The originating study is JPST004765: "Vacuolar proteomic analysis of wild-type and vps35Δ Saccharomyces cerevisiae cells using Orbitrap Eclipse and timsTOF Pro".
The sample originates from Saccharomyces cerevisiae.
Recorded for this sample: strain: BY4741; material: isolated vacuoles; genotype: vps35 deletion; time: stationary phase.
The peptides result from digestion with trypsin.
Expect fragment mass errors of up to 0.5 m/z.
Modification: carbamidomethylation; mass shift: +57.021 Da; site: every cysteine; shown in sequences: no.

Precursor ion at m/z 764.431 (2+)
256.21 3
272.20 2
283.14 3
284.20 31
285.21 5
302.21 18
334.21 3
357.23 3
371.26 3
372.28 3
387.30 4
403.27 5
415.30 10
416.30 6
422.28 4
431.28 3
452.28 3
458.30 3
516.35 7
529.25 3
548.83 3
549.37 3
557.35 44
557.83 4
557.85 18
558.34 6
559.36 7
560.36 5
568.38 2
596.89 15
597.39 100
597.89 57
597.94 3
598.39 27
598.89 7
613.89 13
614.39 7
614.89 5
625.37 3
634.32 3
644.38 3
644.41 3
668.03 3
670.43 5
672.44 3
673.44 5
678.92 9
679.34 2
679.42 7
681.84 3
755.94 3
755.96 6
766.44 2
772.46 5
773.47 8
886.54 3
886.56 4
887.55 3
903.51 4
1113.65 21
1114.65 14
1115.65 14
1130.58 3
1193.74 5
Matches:
  STILPLMQQLEVR | 99%
PTMs: none; Organism: Saccharomyces cerevisiae; Observed mass: 1526.847 Da; Order not shown by the fragments: S1-T2, P5-L6, E11-R13
Fragment ions:
mz,ion
256.21,y2-H2O+
284.20,b3-H2O+
302.21,b3+
387.30,a4+
403.27,y3+
415.30,b4+
452.28,y7++
516.35,y4+
557.35,y9++
597.39,a6+
613.89,y10++
625.37,b6+
644.41,y5+
670.43,y11++
772.46,y6+
886.56,y7-NH3+
887.55,y7-NH3+ isotope
903.51,y7+
1113.65,y9+
1114.65,y9+ isotope